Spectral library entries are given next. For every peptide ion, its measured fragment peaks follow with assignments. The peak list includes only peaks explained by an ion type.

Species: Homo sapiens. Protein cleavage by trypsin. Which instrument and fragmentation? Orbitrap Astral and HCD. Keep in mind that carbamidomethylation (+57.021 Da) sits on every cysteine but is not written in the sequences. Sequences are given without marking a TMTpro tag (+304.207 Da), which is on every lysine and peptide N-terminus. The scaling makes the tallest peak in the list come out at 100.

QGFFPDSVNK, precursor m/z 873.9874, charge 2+
    120.081=13 imm F
    305.213=25 tag ion
    405.279=43 a1
    433.272=100 b1
    451.319=38 y1
    490.293=40 b2
    565.363=56 y2
    609.370=37 a3
    637.360=75 b3
    664.431=15 y3
    751.462=54 y4
    756.436=50 a4
    784.428=76 b4
    963.540=62 y6
    996.511=31 b6
    1110.609=27 y7
    1182.607=13 b8
    1314.703=14 y9
Estimated probability: 99%